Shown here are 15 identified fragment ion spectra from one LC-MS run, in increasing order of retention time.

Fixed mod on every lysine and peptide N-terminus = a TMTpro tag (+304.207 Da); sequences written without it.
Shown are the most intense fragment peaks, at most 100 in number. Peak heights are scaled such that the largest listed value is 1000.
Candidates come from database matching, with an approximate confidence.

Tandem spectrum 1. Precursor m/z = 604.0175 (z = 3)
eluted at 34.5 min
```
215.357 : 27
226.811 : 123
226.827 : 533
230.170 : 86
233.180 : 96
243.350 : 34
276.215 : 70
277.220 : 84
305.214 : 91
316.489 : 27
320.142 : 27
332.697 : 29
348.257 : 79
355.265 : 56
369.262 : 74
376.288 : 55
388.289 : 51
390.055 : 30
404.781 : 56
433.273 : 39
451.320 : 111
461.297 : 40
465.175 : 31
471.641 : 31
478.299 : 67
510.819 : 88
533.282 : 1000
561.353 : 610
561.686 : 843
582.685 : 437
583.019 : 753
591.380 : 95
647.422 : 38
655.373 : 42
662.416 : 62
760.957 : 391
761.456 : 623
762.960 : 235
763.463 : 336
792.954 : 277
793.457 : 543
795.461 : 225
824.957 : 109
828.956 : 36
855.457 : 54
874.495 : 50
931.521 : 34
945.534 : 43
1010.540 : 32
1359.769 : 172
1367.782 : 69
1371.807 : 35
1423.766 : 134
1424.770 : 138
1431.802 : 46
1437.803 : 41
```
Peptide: KAM(+15.99)EAGM(+15.99)K
Match confidence: strong, 90%
Marked peaks: 583.019 [precursor-CH4SO^3 isotope], 582.685 [precursor-CH4SO^3], 451.320 [y1], 591.380 [y3-CH4SO], 305.214 [intact tag], 369.262 [b1^2], 478.299 [b3^2], 662.416 [y4-CH4SO], 404.781 [b2^2], 855.457 [y5], 655.373 [y3]

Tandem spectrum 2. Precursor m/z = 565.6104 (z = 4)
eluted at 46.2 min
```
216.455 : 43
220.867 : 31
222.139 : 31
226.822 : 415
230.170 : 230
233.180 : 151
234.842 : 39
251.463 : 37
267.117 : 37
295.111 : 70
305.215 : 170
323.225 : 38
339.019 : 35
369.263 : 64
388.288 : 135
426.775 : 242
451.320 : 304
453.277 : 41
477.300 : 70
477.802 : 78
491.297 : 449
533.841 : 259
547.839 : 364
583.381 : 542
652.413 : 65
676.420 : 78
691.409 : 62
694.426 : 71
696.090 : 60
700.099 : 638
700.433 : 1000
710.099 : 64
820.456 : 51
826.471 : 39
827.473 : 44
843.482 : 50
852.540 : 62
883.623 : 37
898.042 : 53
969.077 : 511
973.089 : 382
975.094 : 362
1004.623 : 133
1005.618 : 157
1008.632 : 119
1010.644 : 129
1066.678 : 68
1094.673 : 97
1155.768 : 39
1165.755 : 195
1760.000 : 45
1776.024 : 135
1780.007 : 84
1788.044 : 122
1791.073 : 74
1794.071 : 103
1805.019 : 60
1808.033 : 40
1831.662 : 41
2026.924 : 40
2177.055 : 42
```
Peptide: KDEIPANKK
Match confidence: very strong, 99%
Marked peaks: 583.381 [y5^2], 491.297 [b3^2], 547.839 [b4^2], 451.320 [y1], 426.775 [b2^2], 1165.755 [y5], 305.215 [intact tag], 1094.673 [b4], 1066.678 [a4], 369.263 [b1^2], 852.540 [b2], 883.623 [y2]

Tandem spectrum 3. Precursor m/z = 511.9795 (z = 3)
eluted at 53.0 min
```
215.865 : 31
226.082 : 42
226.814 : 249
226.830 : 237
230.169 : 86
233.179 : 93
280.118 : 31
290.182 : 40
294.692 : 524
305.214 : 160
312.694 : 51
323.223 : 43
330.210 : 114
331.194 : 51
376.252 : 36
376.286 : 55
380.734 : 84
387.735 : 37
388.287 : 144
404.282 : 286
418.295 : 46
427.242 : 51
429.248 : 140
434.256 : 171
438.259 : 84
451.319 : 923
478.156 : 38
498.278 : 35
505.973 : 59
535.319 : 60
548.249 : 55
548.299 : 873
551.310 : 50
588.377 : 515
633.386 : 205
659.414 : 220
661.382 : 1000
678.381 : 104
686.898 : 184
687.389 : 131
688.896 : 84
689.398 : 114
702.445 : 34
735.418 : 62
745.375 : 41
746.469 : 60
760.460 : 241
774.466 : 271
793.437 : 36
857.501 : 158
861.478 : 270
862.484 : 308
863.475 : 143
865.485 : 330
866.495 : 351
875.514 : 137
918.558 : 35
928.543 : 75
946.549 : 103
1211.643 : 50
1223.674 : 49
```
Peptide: ENLLTAHK
Match confidence: very strong, 99%
Marked peaks: 661.382 [b3], 451.319 [y1], 548.299 [b2], 294.692 [y2^2], 588.377 [y2], 774.466 [b4], 760.460 [y4], 659.414 [y3], 633.386 [a3], 434.256 [b1], 305.214 [intact tag], 857.501 [b5-H2O], 875.514 [b5], 330.210 [y3^2], 946.549 [b6], 380.734 [y4^2], 928.543 [b6-H2O], 746.469 [a4], 505.973 [precursor-H2O^3], 918.558 [a6]

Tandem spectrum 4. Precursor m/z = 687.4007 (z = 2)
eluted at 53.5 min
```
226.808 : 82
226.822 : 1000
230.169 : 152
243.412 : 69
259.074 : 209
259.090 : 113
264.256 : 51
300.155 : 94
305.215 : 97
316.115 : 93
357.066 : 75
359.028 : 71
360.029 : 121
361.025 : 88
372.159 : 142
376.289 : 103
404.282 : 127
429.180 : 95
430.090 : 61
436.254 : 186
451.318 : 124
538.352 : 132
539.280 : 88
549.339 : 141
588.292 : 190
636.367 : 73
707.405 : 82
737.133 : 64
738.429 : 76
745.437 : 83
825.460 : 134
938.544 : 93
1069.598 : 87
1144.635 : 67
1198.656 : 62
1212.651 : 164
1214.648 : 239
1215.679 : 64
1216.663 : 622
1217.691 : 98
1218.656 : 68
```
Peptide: MLSAESK
Match confidence: very strong, 99%
Marked peaks: 436.254 [b1], 549.339 [b2], 825.460 [y5], 538.352 [y2], 451.318 [y1], 305.215 [intact tag], 938.544 [y6], 707.405 [b4], 738.429 [y4], 636.367 [b3]

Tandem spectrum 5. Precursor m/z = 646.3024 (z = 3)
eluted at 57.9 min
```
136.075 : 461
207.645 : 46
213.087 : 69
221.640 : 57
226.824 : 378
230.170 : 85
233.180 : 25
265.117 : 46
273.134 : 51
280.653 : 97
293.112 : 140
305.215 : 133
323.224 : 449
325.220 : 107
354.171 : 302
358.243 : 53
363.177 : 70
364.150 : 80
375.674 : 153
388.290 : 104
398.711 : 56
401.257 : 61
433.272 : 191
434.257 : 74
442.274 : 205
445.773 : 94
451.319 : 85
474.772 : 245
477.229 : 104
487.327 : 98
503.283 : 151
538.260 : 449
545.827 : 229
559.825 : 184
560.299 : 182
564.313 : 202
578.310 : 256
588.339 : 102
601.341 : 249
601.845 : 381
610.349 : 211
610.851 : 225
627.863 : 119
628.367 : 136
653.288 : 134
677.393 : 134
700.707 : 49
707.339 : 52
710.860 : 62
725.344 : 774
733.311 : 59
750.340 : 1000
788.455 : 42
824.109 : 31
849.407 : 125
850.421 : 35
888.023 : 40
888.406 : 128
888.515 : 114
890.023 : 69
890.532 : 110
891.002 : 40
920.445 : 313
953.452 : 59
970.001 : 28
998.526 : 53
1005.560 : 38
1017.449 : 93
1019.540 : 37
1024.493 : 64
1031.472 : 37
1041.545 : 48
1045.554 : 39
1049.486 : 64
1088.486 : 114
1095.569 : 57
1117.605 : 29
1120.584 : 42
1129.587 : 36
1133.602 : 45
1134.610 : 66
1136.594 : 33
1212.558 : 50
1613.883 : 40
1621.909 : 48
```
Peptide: EGSM(+15.99)YEAVPDFSER
Match confidence: very strong, 99%
Marked peaks: 750.340 [y6], 725.344 [b4], 136.075 [imm(Y)], 538.260 [y4], 920.445 [y8], 578.310 [b3], 560.299 [b3-H2O], 375.674 [y6^2], 653.288 [y5], 305.215 [intact tag], 888.406 [b5], 849.407 [y7], 1088.486 [b7], 1017.449 [b6], 364.150 [internal YEA], 434.257 [b1], 1024.493 [b7-CH4SO], 1049.486 [y9], 733.311 [y6-NH3], 953.452 [b6-CH4SO], 707.339 [b4-H2O], 1212.558 [y10], 1031.472 [y9-H2O]

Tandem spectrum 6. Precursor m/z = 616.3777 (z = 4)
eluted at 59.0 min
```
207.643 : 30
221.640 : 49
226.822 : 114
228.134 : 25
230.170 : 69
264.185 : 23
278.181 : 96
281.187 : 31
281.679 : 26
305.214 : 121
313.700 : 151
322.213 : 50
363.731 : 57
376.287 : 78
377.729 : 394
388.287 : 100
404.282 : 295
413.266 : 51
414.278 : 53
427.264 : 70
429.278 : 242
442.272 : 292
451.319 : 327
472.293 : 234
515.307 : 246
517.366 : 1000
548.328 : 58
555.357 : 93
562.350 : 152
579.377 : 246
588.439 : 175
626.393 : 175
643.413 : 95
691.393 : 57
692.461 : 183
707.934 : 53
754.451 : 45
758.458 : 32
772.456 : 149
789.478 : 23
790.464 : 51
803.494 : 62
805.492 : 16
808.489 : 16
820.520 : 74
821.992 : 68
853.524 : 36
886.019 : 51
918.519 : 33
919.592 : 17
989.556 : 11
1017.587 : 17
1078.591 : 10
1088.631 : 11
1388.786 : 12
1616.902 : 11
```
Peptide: HLAQVKEEVQLQK
Match confidence: very strong, 99%
Marked peaks: 377.729 [b4^2], 451.319 [y1], 442.272 [b1], 515.307 [b8^3], 579.377 [y2], 429.278 [b6^3], 472.293 [b7^3], 692.461 [y3], 626.393 [b3], 562.350 [y2-NH3], 313.700 [b3^2], 772.456 [b8^2], 305.214 [intact tag], 278.181 [b2^2], 643.413 [b6^2], 555.357 [b2], 820.520 [y4], 427.264 [b5^2], 821.992 [b9^2], 803.494 [y4-NH3], 548.328 [b9^3], 691.393 [internal KEE], 414.278 [a1], 707.934 [b7^2], 790.464 [internal VKEE], 886.019 [b10^2], 221.640 [b1^2], 754.451 [b4], 853.524 [b5], 281.679 [y2-NH3^2], 228.134 [internal QV], 789.478 [internal QVKE], 919.592 [y5], 805.492 [y8^2]

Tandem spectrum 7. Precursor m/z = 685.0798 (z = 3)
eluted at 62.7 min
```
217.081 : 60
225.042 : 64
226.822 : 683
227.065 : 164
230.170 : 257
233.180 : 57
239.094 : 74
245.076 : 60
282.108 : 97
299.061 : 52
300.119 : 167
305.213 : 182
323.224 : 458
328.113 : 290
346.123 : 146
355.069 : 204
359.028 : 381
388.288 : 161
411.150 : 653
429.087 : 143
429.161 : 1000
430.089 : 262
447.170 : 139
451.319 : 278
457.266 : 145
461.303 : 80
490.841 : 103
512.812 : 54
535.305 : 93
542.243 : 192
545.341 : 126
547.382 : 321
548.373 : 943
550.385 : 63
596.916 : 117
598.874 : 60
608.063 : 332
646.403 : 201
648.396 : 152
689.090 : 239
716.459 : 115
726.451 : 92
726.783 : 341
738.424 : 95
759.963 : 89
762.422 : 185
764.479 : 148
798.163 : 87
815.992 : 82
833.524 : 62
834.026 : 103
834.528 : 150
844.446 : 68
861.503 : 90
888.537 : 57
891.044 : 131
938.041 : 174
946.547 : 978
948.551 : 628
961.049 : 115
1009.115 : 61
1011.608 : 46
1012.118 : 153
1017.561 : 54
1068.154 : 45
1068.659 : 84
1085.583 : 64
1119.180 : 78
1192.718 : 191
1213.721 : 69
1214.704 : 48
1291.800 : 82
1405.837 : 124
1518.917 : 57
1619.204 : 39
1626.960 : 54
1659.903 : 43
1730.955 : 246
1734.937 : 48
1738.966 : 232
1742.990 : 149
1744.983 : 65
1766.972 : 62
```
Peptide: TELNVSSVQKLAR
Match confidence: strong, 90%
Marked peaks: 948.551 [b6], 646.403 [y9^2], 1192.718 [y8], 762.422 [b4], 305.213 [intact tag], 648.396 [b3], 1405.837 [y10], 535.305 [b2], 861.503 [b5], 759.963 [y11^2], 1291.800 [y9], 815.992 [y12-NH3^2], 1518.917 [y11], 1017.561 [b7-H2O]

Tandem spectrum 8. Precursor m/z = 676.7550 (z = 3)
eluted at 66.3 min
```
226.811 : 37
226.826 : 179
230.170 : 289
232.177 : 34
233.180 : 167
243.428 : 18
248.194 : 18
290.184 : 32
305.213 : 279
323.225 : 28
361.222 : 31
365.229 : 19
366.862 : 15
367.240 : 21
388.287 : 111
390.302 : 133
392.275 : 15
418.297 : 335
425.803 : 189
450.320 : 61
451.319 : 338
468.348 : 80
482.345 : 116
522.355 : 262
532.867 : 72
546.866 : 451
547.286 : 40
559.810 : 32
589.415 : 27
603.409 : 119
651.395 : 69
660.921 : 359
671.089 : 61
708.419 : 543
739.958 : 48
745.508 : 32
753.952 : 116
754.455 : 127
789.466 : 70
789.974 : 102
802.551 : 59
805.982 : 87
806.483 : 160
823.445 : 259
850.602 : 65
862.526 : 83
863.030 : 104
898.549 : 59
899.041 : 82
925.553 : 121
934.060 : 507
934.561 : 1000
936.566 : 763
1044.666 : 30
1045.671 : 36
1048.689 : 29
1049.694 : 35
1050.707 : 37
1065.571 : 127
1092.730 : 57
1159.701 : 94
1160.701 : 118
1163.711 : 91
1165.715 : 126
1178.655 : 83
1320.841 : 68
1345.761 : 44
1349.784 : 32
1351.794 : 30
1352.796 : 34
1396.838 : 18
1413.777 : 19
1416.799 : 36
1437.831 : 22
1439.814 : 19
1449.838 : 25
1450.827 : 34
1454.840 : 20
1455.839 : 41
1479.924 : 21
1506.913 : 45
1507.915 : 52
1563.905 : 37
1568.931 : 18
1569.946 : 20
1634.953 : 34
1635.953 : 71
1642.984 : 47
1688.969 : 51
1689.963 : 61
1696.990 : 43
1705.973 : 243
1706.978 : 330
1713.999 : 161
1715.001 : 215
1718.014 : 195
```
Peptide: IKIEIDGEAK
Match confidence: very strong, 99%
Marked peaks: 708.419 [y4], 546.866 [b4^2], 660.921 [b6^2], 451.319 [y1], 418.297 [b1], 305.213 [intact tag], 522.355 [y2], 823.445 [y5], 425.803 [b2^2], 806.483 [y9^2 isotope], 390.302 [a1], 754.455 [b8^2 isotope], 1065.571 [y7], 603.409 [b5^2], 482.345 [b3^2], 753.952 [b8^2], 789.974 [b9^2 isotope], 805.982 [y9^2], 1178.655 [y8], 789.466 [b9^2], 651.395 [y3], 1320.841 [b6], 850.602 [b2], 1092.730 [b4]

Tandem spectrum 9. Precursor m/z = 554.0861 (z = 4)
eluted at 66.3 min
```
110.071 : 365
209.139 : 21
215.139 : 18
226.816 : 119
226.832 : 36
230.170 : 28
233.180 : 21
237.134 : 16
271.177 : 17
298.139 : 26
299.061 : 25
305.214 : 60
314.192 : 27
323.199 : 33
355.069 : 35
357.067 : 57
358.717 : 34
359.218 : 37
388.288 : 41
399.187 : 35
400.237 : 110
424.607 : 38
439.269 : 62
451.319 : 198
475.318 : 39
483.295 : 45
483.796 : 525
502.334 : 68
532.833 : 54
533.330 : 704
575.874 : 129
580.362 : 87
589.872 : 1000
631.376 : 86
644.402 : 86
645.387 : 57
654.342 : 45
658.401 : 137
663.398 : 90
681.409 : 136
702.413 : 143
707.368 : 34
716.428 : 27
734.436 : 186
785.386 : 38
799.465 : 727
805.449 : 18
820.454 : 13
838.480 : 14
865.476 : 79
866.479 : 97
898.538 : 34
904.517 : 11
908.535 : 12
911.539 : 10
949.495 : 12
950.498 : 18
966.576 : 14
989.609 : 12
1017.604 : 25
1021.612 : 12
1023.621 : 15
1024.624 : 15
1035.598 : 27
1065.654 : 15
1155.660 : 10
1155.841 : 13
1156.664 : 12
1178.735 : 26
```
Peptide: NKDVIHVPAETLLR
Match confidence: very strong, 99%
Marked peaks: 589.872 [b5^2], 799.465 [y7], 533.330 [b4^2], 483.796 [b3^2], 110.071 [imm(H)], 702.413 [y6], 658.401 [b6^2], 400.237 [y7^2], 631.376 [y5], 502.334 [y4], 439.269 [b6^3], 305.214 [intact tag], 399.187 [internal PAET], 898.538 [y8], 1035.598 [y9], 1178.735 [b5], 298.139 [internal PAE], 209.139 [internal HV-CO], 215.139 [internal TL], 271.177 [y2-NH3], 237.134 [internal HV], 1065.654 [b4], 966.576 [b3]
Probably mixed in: GLSTAMITEK (3+, m/z 553.66): 451.319 [y1], 475.318 [b2], 580.362 [y2], 663.398 [b4], 681.409 [y3], 734.436 [b5], 865.476 [b6]

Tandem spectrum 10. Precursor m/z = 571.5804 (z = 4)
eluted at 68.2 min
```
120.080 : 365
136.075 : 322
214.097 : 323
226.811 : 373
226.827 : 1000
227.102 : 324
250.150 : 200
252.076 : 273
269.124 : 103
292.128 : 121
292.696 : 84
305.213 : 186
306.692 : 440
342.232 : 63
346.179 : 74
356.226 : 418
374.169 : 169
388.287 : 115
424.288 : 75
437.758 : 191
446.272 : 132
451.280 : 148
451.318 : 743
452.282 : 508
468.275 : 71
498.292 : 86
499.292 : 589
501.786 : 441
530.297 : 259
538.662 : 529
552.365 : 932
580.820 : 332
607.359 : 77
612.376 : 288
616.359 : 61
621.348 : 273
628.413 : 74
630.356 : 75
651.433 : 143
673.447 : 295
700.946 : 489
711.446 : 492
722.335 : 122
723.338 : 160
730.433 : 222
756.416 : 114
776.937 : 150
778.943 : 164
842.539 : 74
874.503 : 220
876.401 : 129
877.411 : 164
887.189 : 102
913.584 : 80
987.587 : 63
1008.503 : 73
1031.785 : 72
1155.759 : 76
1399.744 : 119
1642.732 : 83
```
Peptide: GHIVYQGTVPEFVTK
Match confidence: very strong, 99%
Marked peaks: 552.365 [y2], 451.318 [y1], 499.292 [b2], 711.446 [b4], 501.786 [b6^2], 306.692 [b3^2], 356.226 [b4^2], 120.080 [imm(F)], 580.820 [b8^2], 227.102 [internal PE], 136.075 [imm(Y)], 612.376 [b3], 621.348 [b9-H2O^2], 530.297 [b7^2], 874.503 [b5], 250.150 [b2^2], 437.758 [b5^2], 305.213 [intact tag], 374.169 [internal PEF], 651.433 [y3], 292.128 [internal YQ], 630.356 [b9^2]

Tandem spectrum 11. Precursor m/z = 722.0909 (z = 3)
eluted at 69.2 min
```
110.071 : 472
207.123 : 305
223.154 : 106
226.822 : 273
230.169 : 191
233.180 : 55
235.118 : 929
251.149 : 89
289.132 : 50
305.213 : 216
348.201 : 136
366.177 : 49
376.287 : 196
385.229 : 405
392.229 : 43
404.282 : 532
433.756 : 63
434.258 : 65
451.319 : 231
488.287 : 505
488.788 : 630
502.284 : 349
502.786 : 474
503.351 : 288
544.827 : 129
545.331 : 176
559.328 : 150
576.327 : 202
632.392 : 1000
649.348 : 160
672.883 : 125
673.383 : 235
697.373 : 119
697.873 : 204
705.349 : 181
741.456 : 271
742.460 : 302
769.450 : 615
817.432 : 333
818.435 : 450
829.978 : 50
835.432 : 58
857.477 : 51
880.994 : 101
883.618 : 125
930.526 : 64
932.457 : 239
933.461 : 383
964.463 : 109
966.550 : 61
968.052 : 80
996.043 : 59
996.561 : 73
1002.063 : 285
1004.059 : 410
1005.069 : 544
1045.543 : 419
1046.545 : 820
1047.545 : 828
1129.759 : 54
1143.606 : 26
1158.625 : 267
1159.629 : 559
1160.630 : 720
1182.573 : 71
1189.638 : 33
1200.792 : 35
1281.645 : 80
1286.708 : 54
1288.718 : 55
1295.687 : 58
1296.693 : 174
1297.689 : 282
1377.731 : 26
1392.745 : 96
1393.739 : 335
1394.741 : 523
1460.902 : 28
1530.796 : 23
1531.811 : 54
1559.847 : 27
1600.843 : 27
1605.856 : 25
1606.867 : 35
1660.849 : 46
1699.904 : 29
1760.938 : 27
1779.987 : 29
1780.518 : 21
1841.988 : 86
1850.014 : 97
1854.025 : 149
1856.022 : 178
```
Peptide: VGDQMEAFVKK
Match confidence: strong, 90%
Marked peaks: 404.282 [b1], 451.319 [y1], 305.213 [intact tag], 576.327 [b3], 376.287 [a1], 883.618 [y2], 964.463 [b6], 880.994 [y10^2], 1281.645 [b9], 1182.573 [b8], 835.432 [b5], 1129.759 [y4], 857.477 [b10^2], 1200.792 [y5]
Probably mixed in: VVEHPHILDIAQQAMR (3+, m/z 721.07): 503.351 [b2], 632.392 [b3], 769.450 [b4], 817.432 [y7], 932.457 [y8], 1045.543 [y9], 1158.625 [y10], 1295.687 [y11], 1392.745 [y12], 1856.022 [b14]

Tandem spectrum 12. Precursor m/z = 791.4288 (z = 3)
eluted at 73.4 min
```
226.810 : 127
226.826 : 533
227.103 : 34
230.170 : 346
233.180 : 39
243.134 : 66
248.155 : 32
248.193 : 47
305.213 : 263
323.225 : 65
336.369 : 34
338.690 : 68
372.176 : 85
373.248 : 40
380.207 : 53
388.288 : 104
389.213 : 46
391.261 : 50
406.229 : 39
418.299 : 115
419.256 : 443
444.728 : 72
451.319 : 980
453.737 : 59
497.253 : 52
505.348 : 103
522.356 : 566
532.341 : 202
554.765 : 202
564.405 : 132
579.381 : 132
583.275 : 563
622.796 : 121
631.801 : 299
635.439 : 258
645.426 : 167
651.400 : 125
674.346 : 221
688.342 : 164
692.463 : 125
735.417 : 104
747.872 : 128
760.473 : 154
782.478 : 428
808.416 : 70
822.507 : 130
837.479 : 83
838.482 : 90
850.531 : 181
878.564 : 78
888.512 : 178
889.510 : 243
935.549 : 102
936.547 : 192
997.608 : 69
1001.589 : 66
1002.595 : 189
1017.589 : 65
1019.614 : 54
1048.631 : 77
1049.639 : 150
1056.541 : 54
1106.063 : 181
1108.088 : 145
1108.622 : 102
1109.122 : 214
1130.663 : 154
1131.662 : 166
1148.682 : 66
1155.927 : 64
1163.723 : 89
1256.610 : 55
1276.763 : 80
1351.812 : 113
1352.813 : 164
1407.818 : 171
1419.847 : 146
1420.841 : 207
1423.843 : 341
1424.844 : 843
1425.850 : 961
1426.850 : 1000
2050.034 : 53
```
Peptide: FSHTESDGPLFSQLAK
Match confidence: very strong, 99%
Marked peaks: 451.319 [y1], 522.356 [y2], 583.275 [b8^2], 631.801 [b9^2], 305.213 [intact tag], 635.439 [y3], 554.765 [b7^2], 850.531 [y5], 688.342 [b10^2], 622.796 [b9-H2O^2], 444.728 [b5-H2O^2], 997.608 [y6], 338.690 [b3^2], 453.737 [b5^2], 380.207 [b4-H2O^2], 497.253 [b6^2], 389.213 [b4^2]
Probably mixed in: NILNELQK (2+, m/z 790.49): 532.341 [b2], 579.381 [y2], 645.426 [b3], 692.463 [y3], 888.512 [b5], 935.549 [y5], 1001.589 [b6], 1048.631 [y6]

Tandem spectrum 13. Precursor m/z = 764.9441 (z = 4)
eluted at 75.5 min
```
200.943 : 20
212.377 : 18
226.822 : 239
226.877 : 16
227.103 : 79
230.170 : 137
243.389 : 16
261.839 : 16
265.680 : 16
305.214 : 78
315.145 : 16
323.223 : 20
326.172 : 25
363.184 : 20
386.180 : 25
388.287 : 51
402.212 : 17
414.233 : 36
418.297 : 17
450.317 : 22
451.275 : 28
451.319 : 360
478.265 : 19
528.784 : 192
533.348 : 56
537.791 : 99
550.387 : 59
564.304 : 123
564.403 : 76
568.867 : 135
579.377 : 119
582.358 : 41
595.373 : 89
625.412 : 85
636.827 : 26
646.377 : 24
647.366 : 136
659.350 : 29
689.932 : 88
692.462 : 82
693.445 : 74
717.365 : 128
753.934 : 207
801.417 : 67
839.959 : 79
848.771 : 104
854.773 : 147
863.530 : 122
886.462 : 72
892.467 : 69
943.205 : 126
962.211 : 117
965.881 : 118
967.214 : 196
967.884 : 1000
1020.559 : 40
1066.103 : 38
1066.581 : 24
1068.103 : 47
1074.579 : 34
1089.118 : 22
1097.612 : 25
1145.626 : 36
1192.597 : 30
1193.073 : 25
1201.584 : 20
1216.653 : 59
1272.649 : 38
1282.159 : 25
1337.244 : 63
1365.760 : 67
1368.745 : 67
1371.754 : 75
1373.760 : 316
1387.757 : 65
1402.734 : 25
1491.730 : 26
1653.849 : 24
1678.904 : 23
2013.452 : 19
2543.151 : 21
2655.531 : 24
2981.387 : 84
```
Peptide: GSALKALEGDTSEIGRPAIMK
Match confidence: strong, 90%
Marked peaks: 451.319 [y1], 753.934 [y11^2], 568.867 [b6^2], 863.530 [y5], 595.373 [y8^2], 689.932 [b8^2], 625.412 [b7^2], 839.959 [y13^2], 305.214 [intact tag], 533.348 [b5^2], 582.358 [y2], 1097.612 [b16^2], 1678.904 [y13]

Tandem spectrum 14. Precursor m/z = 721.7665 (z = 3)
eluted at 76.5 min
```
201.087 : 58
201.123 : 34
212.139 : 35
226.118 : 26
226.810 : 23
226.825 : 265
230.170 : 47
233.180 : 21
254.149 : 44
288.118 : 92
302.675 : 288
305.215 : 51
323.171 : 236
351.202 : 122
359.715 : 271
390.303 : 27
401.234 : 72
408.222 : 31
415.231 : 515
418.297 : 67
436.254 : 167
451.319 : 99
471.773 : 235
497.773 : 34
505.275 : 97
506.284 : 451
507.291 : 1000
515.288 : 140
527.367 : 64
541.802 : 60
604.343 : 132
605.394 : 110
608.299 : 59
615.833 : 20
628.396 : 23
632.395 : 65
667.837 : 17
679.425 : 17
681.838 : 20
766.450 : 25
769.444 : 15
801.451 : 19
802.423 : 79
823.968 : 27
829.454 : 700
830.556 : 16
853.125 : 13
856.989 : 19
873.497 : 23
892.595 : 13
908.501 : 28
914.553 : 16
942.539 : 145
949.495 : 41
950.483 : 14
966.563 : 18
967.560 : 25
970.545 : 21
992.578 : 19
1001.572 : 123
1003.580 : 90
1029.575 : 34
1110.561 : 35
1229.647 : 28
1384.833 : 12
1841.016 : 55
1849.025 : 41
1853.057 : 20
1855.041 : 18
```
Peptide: LVDFESDLGKK
Match confidence: strong, 90%
Marked peaks: 451.319 [y1], 418.297 [b1], 632.395 [b3], 527.367 [y4^2], 305.215 [intact tag], 1110.561 [b7], 908.501 [b5], 823.968 [y9^2], 390.303 [a1], 766.450 [y8^2], 873.497 [y10^2], 628.396 [y6^2], 856.989 [b10^2], 1384.833 [y7]

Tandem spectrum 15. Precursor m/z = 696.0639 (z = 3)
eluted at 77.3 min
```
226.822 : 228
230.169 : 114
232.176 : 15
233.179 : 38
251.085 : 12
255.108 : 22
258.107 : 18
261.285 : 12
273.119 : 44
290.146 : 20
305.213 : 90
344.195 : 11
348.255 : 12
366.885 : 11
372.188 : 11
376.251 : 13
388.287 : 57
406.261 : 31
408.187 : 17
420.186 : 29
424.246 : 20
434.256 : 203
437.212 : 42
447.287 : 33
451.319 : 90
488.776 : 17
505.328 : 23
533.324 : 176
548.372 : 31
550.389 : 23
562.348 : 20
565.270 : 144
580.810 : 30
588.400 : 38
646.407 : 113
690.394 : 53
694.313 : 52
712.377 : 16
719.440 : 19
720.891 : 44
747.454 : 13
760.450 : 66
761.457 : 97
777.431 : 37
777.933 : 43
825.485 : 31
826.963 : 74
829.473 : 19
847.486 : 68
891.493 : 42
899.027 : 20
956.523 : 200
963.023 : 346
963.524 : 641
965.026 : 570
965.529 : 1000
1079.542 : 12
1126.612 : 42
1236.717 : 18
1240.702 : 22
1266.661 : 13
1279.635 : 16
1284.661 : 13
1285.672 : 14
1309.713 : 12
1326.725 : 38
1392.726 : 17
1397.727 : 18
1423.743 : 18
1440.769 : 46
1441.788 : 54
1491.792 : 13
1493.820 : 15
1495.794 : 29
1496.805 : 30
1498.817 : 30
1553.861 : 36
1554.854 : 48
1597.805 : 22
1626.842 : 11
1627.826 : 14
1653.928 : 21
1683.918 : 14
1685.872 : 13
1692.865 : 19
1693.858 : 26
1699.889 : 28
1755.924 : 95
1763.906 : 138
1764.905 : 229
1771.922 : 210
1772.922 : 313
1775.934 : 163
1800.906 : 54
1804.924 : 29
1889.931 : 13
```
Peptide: EVLNSLKEQFDR
Match confidence: very strong, 99%
Marked peaks: 434.256 [b1], 533.324 [b2], 565.270 [y4], 646.407 [b3], 761.457 [b8^2], 305.213 [intact tag], 826.963 [y11^2], 847.486 [b5], 760.450 [b4], 690.394 [precursor-NH3^3], 694.313 [y5], 1554.854 [y10 isotope], 1440.769 [y9], 273.119 [y2-NH3], 720.891 [y9^2], 777.933 [y10^2 isotope], 437.212 [y3], 1126.612 [y6], 1326.725 [y8], 777.431 [y10^2], 1553.861 [y10], 406.261 [a1], 825.485 [b9^2], 420.186 [y3-NH3], 505.328 [a2], 899.027 [b10^2], 290.146 [y2], 829.473 [b5-H2O], 1423.743 [y9-NH3], 712.377 [y9-NH3^2], 1309.713 [y8-NH3]

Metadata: The origin of the sample is Bdellovibrio bacteriovorus HD100. Cell pellets boiled in SDS/DTT, SP3 cleanup, trypsin digestion, TMTpro 18-plex labelling with pooled reference, high-pH reversed-phase prefractionation into 9 pools, nano-LC C18 DDA on Orbitrap with HCD. Sample details: strain: HD100 and K-12 MG1655; material: cell pellet; genotype: wild type; medium: Ca/HEPES buffer. The digest was prepared with trypsin. Instrument = Orbitrap Fusion Lumos.